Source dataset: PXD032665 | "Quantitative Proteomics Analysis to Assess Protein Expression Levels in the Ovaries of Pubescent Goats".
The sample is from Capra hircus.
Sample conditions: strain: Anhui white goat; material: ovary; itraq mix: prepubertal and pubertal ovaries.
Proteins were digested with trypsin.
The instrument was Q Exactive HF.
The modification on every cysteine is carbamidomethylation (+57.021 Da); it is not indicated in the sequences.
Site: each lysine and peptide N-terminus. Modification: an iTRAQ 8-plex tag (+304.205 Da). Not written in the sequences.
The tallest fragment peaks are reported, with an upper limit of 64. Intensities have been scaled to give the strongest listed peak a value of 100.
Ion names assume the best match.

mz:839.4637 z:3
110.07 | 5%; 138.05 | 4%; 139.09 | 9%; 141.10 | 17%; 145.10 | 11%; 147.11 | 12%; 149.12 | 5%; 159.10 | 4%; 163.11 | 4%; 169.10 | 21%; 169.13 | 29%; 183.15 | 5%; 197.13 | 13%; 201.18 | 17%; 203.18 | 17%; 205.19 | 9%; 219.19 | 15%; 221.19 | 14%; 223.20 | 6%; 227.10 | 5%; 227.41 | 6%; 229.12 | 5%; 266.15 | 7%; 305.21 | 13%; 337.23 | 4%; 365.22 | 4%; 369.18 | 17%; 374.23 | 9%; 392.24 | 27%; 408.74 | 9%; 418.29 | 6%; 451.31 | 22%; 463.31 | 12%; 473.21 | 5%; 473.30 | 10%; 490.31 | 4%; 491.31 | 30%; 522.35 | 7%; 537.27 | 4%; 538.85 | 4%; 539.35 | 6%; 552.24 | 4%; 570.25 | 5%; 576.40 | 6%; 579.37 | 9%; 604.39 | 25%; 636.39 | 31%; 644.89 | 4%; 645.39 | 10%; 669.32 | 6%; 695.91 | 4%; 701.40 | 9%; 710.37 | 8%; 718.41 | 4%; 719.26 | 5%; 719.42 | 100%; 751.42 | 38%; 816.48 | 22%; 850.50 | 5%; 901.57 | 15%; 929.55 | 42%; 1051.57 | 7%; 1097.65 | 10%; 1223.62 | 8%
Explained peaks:
169.10,int. PA
169.13,int. PV-CO
197.13,int. PV
229.12,int. ID
266.15,int. PAP
392.24,b1
451.31,y1
463.31,a2
473.30,b2-H2O
491.31,b2
522.35,y2
570.25,int. PVGDSN
576.40,a3
579.37,y3
604.39,b3
636.39,y4
701.40,b4-H2O
710.37,y12^2
719.42,b4
751.42,y5
816.48,b5
850.50,y6
929.55,b6
1051.57,y8
1097.65,b8
1223.62,y10
Best match: SVIDPIPAPVGDSNVDGGAK, 99%
Modified residues: only the fixed ones | Calculated mass: 2515.3743 Da | Mass error: -2.0 ppm